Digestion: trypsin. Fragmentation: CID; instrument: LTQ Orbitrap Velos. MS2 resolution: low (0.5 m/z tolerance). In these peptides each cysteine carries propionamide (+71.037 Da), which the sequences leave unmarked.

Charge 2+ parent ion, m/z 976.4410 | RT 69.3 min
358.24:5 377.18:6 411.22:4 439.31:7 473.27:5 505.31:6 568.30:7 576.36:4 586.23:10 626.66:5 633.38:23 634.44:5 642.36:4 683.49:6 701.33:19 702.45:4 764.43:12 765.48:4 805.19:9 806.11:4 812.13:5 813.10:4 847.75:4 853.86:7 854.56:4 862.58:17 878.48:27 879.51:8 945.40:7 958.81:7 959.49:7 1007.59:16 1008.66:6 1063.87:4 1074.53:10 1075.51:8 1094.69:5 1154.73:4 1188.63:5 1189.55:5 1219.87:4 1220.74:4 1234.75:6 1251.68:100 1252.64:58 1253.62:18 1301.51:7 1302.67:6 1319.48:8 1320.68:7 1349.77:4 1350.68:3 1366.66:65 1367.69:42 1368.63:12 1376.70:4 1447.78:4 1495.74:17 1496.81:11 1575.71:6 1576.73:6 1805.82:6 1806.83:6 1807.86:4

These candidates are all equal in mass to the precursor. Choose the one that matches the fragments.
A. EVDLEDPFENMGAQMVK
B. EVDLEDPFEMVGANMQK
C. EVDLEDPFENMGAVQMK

A, that is, EVDLEDPFENMGAQMVK. Matches among the b and y ions: 26 for A, 16 for B and 24 for C.

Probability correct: 99%
Fragment matches:
  377.18 y_3
  505.31 y_4
  576.36 y_5
  633.38 y_6
  764.43 y_7
  878.48 y_8
  1007.59 y_9
  1251.68 y_11
  1366.66 y_12
  1495.74 y_13
  805.19 y_14^2+
  862.58 y_15^2+
  586.23 b_5
  701.33 b_6
  945.40 b_8
  1074.53 b_9
  1188.63 b_10
  1319.48 b_11
  1376.70 b_12
  1447.78 b_13
  1575.71 b_14
  439.31 b_4-18
  568.30 b_5-18
  1301.51 b_11-18
  634.44 y_6 13C
  702.45 b_6 13C
  765.48 y_7 13C
  879.51 y_8 13C
  1008.66 y_9 13C
  1075.51 b_9 13C
  1189.55 b_10 13C
  1252.64 y_11 13C
  1320.68 b_11 13C
  1367.69 y_12 13C
  1496.81 y_13 13C
  1576.73 b_14 13C